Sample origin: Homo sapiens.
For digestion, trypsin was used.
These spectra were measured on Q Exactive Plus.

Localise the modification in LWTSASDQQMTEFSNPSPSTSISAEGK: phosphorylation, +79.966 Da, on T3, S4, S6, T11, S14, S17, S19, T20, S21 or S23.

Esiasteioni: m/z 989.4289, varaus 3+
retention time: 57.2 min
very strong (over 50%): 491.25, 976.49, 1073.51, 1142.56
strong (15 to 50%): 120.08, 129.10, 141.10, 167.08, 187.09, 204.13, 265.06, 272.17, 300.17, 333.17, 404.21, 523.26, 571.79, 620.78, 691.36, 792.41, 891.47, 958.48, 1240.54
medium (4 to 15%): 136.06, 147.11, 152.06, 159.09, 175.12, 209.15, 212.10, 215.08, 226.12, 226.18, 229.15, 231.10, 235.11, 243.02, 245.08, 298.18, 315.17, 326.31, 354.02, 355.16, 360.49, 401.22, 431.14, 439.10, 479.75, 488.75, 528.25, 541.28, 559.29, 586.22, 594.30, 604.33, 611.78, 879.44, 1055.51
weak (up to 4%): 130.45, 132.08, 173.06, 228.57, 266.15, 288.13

The ions y10++ at 488.75, y9 at 879.44 and y10 at 976.49 fit S17 and not S19. Putting the modification on S17 matches y12++ at 620.78 and y12 at 1240.54; putting it on S14 does not. y8 at 792.41, y9 at 879.44 and y10 at 976.49 can be explained by S17 but not by T20. The site is S17, that is, LWTSASDQQMTEFSNPS(+79.97)PSTSISAEGK.

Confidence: almost certain, 99%
Annotation: 1142.56 [y12-H3PO4]; 976.49 [y10]; 491.25 [y5]; 620.78 [y12++]; 300.17 [b2]; 204.13 [y2]; 691.36 [y7]; 120.08 [immonium F]; 571.79 [y12-H3PO4++]; 1240.54 [y12]; 272.17 [a2]; 958.48 [y10-H2O]; 129.10 [y1-H2O]; 523.26 [y11-H3PO4++]; 265.06 [internal PS(+79.97)]; 333.17 [y3]; 792.41 [y8]; 404.21 [y4]; 879.44 [y9]; 401.22 [b3]; 147.11 [y1]; 159.09 [immonium W]; 611.78 [y12-H2O++]; 559.29 [b5]; 479.75 [y10-H2O++]; 315.17 [y3-H2O]; 604.33 [y6]; 231.10 [internal TE]; 488.75 [y10++]; 235.11 [internal FS]; 541.28 [b5-H2O]; 212.10 [internal NP]; 288.13 [internal WT]